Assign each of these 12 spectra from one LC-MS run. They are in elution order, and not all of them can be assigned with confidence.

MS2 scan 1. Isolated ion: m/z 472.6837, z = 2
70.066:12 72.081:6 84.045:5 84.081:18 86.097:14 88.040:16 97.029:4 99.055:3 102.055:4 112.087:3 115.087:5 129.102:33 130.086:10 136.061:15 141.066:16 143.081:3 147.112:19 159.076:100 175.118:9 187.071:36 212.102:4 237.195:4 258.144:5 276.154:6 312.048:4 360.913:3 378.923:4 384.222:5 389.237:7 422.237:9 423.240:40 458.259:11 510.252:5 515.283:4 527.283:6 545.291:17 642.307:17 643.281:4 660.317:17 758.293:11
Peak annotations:
| m/z | ion |
|---|---|
| 147.11 | y_1 +K |
| 276.15 | y_2 +E |
| 389.24 | y_3 +I |
| 758.29 | y_6 +DSS(+79.97) |
| 187.07 | b_2 +DA |
| 129.10 | y_1-H2O |
| 130.09 | y_1-NH3 |
| 258.14 | y_2-H2O |
| 458.26 | y_4-H3PO4 |
| 545.29 | y_5-H3PO4 |
| 660.32 | y_6-H3PO4 |
| 88.04 | a_1 |
| 159.08 | a_2 |
| 84.05 | Imm-E-H2O |
| 84.08 | Imm-K-NH3 |
| 86.10 | Imm-L/I |
| 102.06 | Imm-E |
Top hit: DADSS(+79.97)IEK
Confidence in the match: 0.90
Could also be: DADS(+79.97)SIEK [0.10]
Positional isomers that this scan does not fully resolve.
Precursor error: -0.8 ppm; Share of listed intensity explained: 64%; Cleavages seen: 4 of 7; Measured neutral mass: 943.353 Da

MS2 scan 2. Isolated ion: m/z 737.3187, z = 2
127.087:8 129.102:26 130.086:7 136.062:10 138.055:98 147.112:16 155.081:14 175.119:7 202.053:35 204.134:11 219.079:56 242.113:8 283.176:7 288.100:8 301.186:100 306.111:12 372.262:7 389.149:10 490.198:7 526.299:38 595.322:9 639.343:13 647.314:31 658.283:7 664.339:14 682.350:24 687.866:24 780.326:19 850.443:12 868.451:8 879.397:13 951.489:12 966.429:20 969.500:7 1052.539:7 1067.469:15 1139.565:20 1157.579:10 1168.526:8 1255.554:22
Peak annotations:
| m/z | ion |
|---|---|
| 147.11 | y_1 +K |
| 204.13 | y_2 +G |
| 301.19 | y_3 +P |
| 526.30 | y_5 +PQ |
| 780.33 | y_7 +SS(+79.97) |
| 879.40 | y_8 +V |
| 966.43 | y_9 +S |
| 1067.47 | y_10 +T |
| 1168.53 | y_11 +T |
| 1255.55 | y_12 +S |
| 219.08 | b_2 +AM(+15.99) |
| 306.11 | b_3 +S |
| 129.10 | y_1-H2O |
| 130.09 | y_1-NH3 |
| 283.18 | y_3-H2O |
| 595.32 | y_6-H3PO4 |
| 682.35 | y_7-H3PO4 |
| 868.45 | y_9-H3PO4 |
| 969.50 | y_10-H3PO4 |
| 1157.58 | y_12-H3PO4 |
| 155.08 | b_2-CH4SO |
| 242.11 | b_3-CH4SO |
| 288.10 | b_3-H2O |
| 389.15 | b_4-H2O |
| 490.20 | b_5-H2O |
Top hit: AM(+15.99)STTSVSS(+79.97)PQPGK
Confidence in the match: 0.95
Precursor error: +0.7 ppm; Share of listed intensity explained: 61%; Cleavages seen: 10 of 13; Taxon: Macaca mulatta; Measured neutral mass: 1472.623 Da

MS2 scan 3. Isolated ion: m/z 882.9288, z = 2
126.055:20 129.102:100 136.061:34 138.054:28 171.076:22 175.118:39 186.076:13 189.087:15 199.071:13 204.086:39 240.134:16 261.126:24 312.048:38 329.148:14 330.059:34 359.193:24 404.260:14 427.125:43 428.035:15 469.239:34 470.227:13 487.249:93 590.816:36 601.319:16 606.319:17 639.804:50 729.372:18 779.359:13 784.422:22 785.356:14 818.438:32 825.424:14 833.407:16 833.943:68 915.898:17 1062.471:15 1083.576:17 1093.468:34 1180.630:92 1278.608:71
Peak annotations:
| m/z | ion |
|---|---|
| 175.12 | y_1 +R |
| 818.44 | y_7 |
| 1278.61 | y_11 |
| 639.80 | y_11^2 |
| 359.19 | b_3 +TEK |
| 487.25 | b_4 +Q |
| 1083.58 | y_10-H3PO4 |
| 1180.63 | y_11-H3PO4 |
| 590.82 | y_11-H3PO4^2 |
| 469.24 | b_4-H2O |
| 470.23 | b_4-NH3 |
| 833.94 | precursor-H3PO4^2 |
| 171.08 | internal TS-H2O |
| 189.09 | internal TS |
Top hit: TEKQPPVS(+79.97)PTSKTER
Confidence in the match: 0.90
Precursor error: -1.4 ppm; Share of listed intensity explained: 49%; Cleavages seen: 4 of 14; Measured neutral mass: 1763.843 Da

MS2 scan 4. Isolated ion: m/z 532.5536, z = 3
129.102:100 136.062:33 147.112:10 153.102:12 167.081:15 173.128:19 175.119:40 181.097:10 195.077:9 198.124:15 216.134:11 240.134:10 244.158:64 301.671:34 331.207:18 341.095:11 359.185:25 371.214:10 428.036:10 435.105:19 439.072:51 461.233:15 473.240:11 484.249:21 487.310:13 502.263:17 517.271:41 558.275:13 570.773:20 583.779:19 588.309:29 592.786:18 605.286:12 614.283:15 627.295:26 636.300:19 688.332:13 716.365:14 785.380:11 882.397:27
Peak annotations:
| m/z | ion |
|---|---|
| 175.12 | y_1 +R |
| 487.31 | y_4 +VGR |
| 244.16 | y_4^2 |
| 301.67 | y_5^2 +D |
| 359.19 | y_6^2 +D |
| 473.24 | y_8^2 +ID |
| 216.13 | b_2 +KS |
| 371.21 | y_3-NH3 |
| 558.28 | y_10-H3PO4^2 |
| 198.12 | b_2-H2O |
Top hit: KSS(+79.97)TS(+79.97)IDDDVGRR
Confidence in the match: 0.55
Could also be: KSS(+79.97)T(+79.97)SIDDDVGRR [0.30]; KS(+79.97)STS(+79.97)IDDDVGRR [0.05]
Positional isomers that this scan does not fully resolve.
Measured neutral mass: 1594.639 Da

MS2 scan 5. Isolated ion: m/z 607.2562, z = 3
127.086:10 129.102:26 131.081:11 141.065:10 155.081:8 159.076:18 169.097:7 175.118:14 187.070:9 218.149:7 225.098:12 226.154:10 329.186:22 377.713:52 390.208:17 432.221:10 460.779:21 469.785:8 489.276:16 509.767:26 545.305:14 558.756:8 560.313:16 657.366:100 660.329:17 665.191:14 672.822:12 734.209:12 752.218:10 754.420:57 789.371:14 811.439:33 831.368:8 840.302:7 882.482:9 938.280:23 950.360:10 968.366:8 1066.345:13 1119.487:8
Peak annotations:
| m/z | ion |
|---|---|
| 175.12 | y_1 +R |
| 390.21 | y_4 +GSA |
| 489.28 | y_5 +V |
| 560.31 | y_6 +A |
| 657.37 | y_7 +P |
| 329.19 | y_7^2 |
| 754.42 | y_8 +P |
| 377.71 | y_8^2 |
| 811.44 | y_9 +G |
| 882.48 | y_10 +A |
| 225.10 | b_2 +HS |
| 665.19 | b_6 |
| 752.22 | b_7 +S |
| 938.28 | b_9 +AD |
| 1066.35 | b_11 +AG |
| 734.21 | b_7-H2O |
| 840.30 | b_9-H3PO4 |
| 968.37 | b_11-H3PO4 |
| 127.09 | internal GP-CO |
| 155.08 | internal GP |
| 169.10 | internal PA |
| 187.07 | internal AD |
Top hit: HSS(+79.97)TGDSADAGPPAVGSAR
Confidence in the match: 0.65
Could also be: HSST(+79.97)GDSADAGPPAVGSAR [0.30]
Positional isomers that this scan does not fully resolve.
Measured neutral mass: 1818.747 Da
Likely also present: GTDDSPKDSQEDLQER, 3+, precursor 607.27. Ions: b_2 159.08, y_3 432.22, y_4 545.31, y_5 660.33, y_6 789.37, y_9 1119.49

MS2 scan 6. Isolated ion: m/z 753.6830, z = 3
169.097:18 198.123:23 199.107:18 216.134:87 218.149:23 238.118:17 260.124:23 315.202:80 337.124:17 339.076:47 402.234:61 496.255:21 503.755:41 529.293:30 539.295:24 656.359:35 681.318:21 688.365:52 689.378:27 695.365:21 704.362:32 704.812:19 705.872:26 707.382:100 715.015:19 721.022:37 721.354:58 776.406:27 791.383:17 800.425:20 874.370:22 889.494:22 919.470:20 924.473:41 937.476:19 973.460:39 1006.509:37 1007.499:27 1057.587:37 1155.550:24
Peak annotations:
| m/z | ion |
|---|---|
| 218.15 | y_2 +AK |
| 315.20 | y_3 +P |
| 402.23 | y_4 +S |
| 539.30 | y_5 +H |
| 707.38 | y_7 +PA |
| 874.37 | y_8 +S(+79.97) |
| 1155.55 | y_11 +PAL |
| 216.13 | b_2 +SK |
| 800.43 | b_7 |
| 937.48 | b_8 +H |
| 689.38 | y_7-H2O |
| 776.41 | y_8-H3PO4 |
| 889.49 | y_9-H3PO4 |
| 1057.59 | y_11-H3PO4 |
| 529.29 | y_11-H3PO4^2 |
| 681.32 | y_13-H3PO4^2 |
| 973.46 | y_18-H3PO4^2 |
| 198.12 | b_2-H2O |
| 199.11 | b_2-NH3 |
| 919.47 | b_8-H2O |
| 1006.51 | b_9-H3PO4 |
| 503.76 | b_9-H3PO4^2 |
| 721.02 | precursor-H3PO4^3 |
| 169.10 | internal PA |
| 721.35 | precursor-H3PO4^3 iso1 |
Top hit: SKSQQQLHS(+79.97)PALS(+79.97)PAHSPAK
Confidence in the match: 0.99
Precursor error: +1.1 ppm; Share of listed intensity explained: 69%; Cleavages seen: 10 of 19; Measured neutral mass: 2258.027 Da

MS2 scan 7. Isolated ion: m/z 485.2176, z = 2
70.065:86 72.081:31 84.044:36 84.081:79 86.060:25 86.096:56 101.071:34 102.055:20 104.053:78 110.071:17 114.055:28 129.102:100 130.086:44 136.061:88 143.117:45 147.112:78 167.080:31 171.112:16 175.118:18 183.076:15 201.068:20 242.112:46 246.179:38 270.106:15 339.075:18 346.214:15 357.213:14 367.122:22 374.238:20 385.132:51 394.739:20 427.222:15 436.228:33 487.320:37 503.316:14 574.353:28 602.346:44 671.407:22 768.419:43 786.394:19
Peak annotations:
| m/z | ion |
|---|---|
| 147.11 | y_1 +K |
| 246.18 | y_2 +V |
| 374.24 | y_3 +Q |
| 487.32 | y_4 +I |
| 602.35 | y_5 +D |
| 114.06 | b_1 +(+42.01)-A |
| 129.10 | y_1-H2O |
| 130.09 | y_1-NH3 |
| 357.21 | y_3-NH3 |
| 183.08 | b_2-H3PO4 |
| 270.11 | b_3-H3PO4 |
| 385.13 | b_4-H3PO4 |
| 86.06 | a_1 |
| 436.23 | precursor-H3PO4^2 |
| 72.08 | Imm-V |
| 84.04 | Imm-Q-NH3 |
| 84.08 | Imm-K-NH3 |
| 86.10 | Imm-L/I |
| 101.07 | Imm-Q |
Top hit: (+42.01)-AS(+79.97)SDIQVK
Confidence in the match: 0.85
Could also be: (+42.01)-ASS(+79.97)DIQVK [0.15]
Positional isomers that this scan does not fully resolve.
Precursor error: -1.0 ppm; Share of listed intensity explained: 53%; Cleavages seen: 6 of 7; Measured neutral mass: 968.421 Da

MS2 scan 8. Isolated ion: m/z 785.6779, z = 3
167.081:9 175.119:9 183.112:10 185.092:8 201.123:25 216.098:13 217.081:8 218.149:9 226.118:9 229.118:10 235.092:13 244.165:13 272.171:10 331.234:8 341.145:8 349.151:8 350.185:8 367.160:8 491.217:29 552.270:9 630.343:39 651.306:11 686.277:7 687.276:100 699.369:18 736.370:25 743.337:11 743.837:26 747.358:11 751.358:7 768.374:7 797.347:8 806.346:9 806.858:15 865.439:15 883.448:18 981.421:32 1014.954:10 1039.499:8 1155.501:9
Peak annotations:
| m/z | ion |
|---|---|
| 218.15 | y_2 +AK |
| 331.23 | y_3 +L |
| 630.34 | y_6 +PSD |
| 797.35 | y_7 +S(+79.97) |
| 981.42 | y_9 +PS |
| 491.22 | y_9^2 |
| 686.28 | y_18^3 |
| 201.12 | y_2-NH3 |
| 699.37 | y_7-H3PO4 |
| 350.19 | y_7-H3PO4^2 |
| 883.45 | y_9-H3PO4 |
| 552.27 | b_10-NH3^2 |
Top hit: GLKKDSFSQESS(+79.97)PSS(+79.97)PSDLAK
Confidence in the match: 0.45
Could also be: GLKKDS(+79.97)FSQESSPSS(+79.97)PSDLAK [0.15]; GLKKDSFS(+79.97)QESSPSS(+79.97)PSDLAK [0.15]; GLKKDSFSQES(+79.97)SPSS(+79.97)PSDLAK [0.10]
Positional isomers that this scan does not fully resolve.
Measured neutral mass: 2354.012 Da

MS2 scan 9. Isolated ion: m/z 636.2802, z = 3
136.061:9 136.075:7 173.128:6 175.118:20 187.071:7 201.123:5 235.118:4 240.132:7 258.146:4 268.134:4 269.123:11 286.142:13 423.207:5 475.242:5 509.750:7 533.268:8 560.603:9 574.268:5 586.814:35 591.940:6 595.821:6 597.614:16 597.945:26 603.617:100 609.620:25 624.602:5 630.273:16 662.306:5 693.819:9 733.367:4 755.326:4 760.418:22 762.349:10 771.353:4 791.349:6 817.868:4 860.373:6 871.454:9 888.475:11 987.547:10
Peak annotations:
| m/z | ion |
|---|---|
| 175.12 | y_1 +R |
| 533.27 | y_4 +TQE |
| 662.31 | y_5 +E |
| 791.35 | y_6 +E |
| 423.21 | b_3 +ERH |
| 475.24 | b_7^2 |
| 860.37 | y_7-H3PO4 |
| 693.82 | y_11-H3PO4^2 |
| 762.35 | y_12-H3PO4^2 |
| 269.12 | b_2-NH3 |
| 509.75 | b_8-H3PO4^2 |
| 574.27 | b_9-H3PO4^2 |
| 817.87 | b_13-H3PO4^2 |
| 603.62 | precursor-H3PO4^3 |
| 630.27 | precursor-H2O^3 |
| 235.12 | internal HP |
Top hit: ERHPSWRS(+79.97)EETQER
Confidence in the match: 0.95
Could also be: ERHPS(+79.97)WRSEETQER [0.05]
Positional isomers that this scan does not fully resolve.
Precursor error: +3.6 ppm; Share of listed intensity explained: 47%; Cleavages seen: 6 of 13; Measured neutral mass: 1905.819 Da

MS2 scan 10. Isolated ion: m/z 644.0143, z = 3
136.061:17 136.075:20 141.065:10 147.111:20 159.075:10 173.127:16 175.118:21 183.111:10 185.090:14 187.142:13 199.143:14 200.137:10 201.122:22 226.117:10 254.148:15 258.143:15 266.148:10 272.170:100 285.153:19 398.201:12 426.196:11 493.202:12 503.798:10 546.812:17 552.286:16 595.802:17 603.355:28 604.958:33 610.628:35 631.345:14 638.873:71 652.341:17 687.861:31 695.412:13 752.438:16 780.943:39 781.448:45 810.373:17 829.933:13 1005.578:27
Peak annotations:
| m/z | ion |
|---|---|
| 175.12 | y_1 +R |
| 272.17 | y_2 +P |
| 552.29 | y_9^2 |
| 595.80 | y_10^2 +S |
| 652.34 | y_11^2 +L |
| 687.86 | y_12^2 +A |
| 159.08 | b_2 +AS |
| 829.93 | b_16^2 |
| 546.81 | y_10-H3PO4^2 |
| 603.36 | y_11-H3PO4^2 |
| 638.87 | y_12-H3PO4^2 |
| 695.41 | y_13-H3PO4^2 |
| 752.44 | y_14-H3PO4^2 |
| 141.07 | b_2-H2O |
| 254.15 | b_3-H2O |
| 426.20 | b_5-NH3 |
| 780.94 | b_16-H3PO4^2 |
| 173.13 | internal SI-CO |
| 183.11 | internal SI-H2O |
| 185.09 | internal SP |
| 201.12 | internal SI |
| 258.14 | internal SIG |
| 285.15 | internal IGN |
| 781.45 | b_16-H3PO4^2 iso1 |
Top hit: ASIGNIALSPSPVRKS(+79.97)PR
Confidence in the match: 0.80
Could also be: ASIGNIALSPS(+79.97)PVRKSPR [0.15]
Positional isomers that this scan does not fully resolve.
Measured neutral mass: 1929.021 Da

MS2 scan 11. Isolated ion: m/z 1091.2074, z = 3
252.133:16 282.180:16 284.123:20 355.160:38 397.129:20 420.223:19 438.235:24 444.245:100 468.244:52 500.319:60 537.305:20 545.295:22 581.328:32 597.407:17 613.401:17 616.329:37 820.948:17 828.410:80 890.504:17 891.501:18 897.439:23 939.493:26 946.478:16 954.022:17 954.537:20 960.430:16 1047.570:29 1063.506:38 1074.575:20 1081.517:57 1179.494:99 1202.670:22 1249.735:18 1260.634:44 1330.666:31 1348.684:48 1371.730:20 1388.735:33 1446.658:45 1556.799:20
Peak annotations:
| m/z | ion |
|---|---|
| 444.25 | y_4 |
| 545.30 | y_5 +T |
| 616.33 | y_6 +A |
| 828.41 | y_8 +PD |
| 1179.49 | y_11 +PSS(+79.97) |
| 1446.66 | y_14 +PAV |
| 284.12 | b_3 +ADP |
| 355.16 | b_4 +A |
| 468.24 | b_5 +L |
| 581.33 | b_6 +L |
| 946.48 | b_9 +NNH |
| 1260.63 | b_12 +SNL |
| 1388.74 | b_13 +K |
| 1556.80 | b_15 +PA |
| 897.44 | y_9-H3PO4 |
| 1081.52 | y_11-H3PO4 |
| 1348.68 | y_14-H3PO4 |
| 282.18 | internal PAL |
| 438.24 | internal PAPTA |
| 537.31 | internal PTAPAV |
Top hit: ADPALLNNHSNLKPAPTAPAVPSS(+79.97)PDATPEAK
Confidence in the match: 0.80
Could also be: ADPALLNNHSNLKPAPTAPAVPS(+79.97)SPDATPEAK [0.10]
Positional isomers that this scan does not fully resolve.
Taxon: Macaca mulatta; Measured neutral mass: 3270.600 Da

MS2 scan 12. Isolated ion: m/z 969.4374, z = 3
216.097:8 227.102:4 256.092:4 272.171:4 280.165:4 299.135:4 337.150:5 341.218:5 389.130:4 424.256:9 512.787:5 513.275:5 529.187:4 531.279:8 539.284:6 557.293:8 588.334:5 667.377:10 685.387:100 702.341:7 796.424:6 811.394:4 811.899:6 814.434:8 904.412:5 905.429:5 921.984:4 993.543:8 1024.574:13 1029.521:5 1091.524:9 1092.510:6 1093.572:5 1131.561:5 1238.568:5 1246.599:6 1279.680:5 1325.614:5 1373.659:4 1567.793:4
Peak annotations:
| m/z | ion |
|---|---|
| 588.33 | y_5 |
| 685.39 | y_6 +P |
| 814.43 | y_7 +E |
| 1024.57 | y_9 +PL |
| 512.79 | y_9^2 |
| 216.10 | b_3 +SAG |
| 667.38 | y_6-H2O |
| 796.42 | y_7-H2O |
| 1279.68 | y_12-H3PO4 |
| 1029.52 | y_19-H3PO4^2 |
| 1131.56 | y_21-H3PO4^2 |
| 1246.60 | y_23-H3PO4^2 |
| 1325.61 | y_25-H3PO4^2 |
| 299.14 | b_4-H2O |
| 529.19 | b_6-H2O |
| 227.10 | internal EP |
| 389.13 | internal GTDD |
| 424.26 | internal PPTK |
| 539.28 | internal PPTKD |
Top hit: SAGTDDGFTDFKTADSVS(+79.97)PLEPPTKDK
Confidence in the match: 0.85
Could also be: other [0.15]
Precursor error: -0.1 ppm; Share of listed intensity explained: 65%; Cleavages seen: 5 of 26; Measured neutral mass: 2905.290 Da

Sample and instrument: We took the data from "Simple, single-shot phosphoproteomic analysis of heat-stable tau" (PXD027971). Organisms in this study: Macaca mulatta and Rattus norvegicus. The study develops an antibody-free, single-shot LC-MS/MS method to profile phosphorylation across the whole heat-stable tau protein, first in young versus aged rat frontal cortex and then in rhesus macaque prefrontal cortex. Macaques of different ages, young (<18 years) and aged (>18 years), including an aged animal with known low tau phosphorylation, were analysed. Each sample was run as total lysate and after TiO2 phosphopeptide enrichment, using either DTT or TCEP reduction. The peptides result from digestion with trypsin. Measured on Q Exactive.